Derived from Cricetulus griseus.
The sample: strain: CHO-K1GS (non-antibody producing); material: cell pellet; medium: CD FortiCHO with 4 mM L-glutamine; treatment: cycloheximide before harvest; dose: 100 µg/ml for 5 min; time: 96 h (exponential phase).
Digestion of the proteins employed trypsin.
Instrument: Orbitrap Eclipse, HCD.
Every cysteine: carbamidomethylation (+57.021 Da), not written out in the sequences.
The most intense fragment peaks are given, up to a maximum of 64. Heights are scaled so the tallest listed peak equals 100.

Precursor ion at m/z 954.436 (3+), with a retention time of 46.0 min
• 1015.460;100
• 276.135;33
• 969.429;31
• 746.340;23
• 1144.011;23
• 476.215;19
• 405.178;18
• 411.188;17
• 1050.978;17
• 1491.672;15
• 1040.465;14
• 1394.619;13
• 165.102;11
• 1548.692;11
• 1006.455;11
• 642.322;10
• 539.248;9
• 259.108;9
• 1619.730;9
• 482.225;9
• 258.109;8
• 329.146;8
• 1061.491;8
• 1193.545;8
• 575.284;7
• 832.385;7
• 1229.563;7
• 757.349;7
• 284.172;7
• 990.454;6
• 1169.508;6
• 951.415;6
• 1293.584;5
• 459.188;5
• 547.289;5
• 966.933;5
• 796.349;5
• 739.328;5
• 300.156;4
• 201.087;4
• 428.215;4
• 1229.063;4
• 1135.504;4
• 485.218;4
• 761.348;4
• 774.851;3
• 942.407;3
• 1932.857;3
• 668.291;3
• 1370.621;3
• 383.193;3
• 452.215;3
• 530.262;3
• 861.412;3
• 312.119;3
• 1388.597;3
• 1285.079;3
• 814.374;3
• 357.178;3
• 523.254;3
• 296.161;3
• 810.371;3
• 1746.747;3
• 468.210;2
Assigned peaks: {"201.087": "int. EA", "258.109": "int. QE", "259.108": "b2-NH3", "276.135": "b2", "284.172": "y2", "296.161": "int. PPT", "300.156": "int. EAV", "329.146": "int. QEA", "357.178": "int. EAVG", "405.178": "b3", "411.188": "int. PPTD", "428.215": "int. QEAV", "452.215": "int. PPQE", "459.188": "b4-NH3", "476.215": "b4", "482.225": "int. PPTDA", "485.218": "y8++", "523.254": "int. PPQEA", "539.248": "int. PPTDAG", "547.289": "a5", "575.284": "b5", "642.322": "y5", "746.340": "y13++", "757.349": "y6", "761.348": "b7", "774.851": "y14++", "810.371": "y15++", "814.374": "b8-H2O", "832.385": "b8", "951.415": "y8-H2O", "966.933": "y18++", "969.429": "y8", "1006.455": "y19-H2O++", "1015.460": "y19++", "1040.465": "y9", "1050.978": "y20++", "1135.504": "y22-NH3++", "1144.011": "y22++", "1169.508": "y10", "1193.545": "y23++", "1229.063": "y24++", "1229.563": "y24++ isotope", "1285.079": "y25-NH3++", "1293.584": "y25++", "1370.621": "b14", "1394.619": "y12", "1491.672": "y13", "1548.692": "y14", "1619.730": "y15", "1932.857": "y18"}
Putative peptide: FQEAVGEAPPTDAGPPQEAPDDTQEHK
Chance of being right: 99%
Modified residues: none
Chemical formula: C122H181N33O47
Bonds covered: 17 of 26
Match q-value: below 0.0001
Source protein: NADH dehydrogenase [ubiquinone] flavoprotein 3, mitochondrial (Ndufv3, G3HLE5)
Position in protein: 398-424
Species: Cricetulus griseus
Observed mass: 2860.286 Da
Stretches of unproven order: F1-Q2, G6-E7, P10-D12, P16-Q17, P20-D21, T23-E25, H26-K27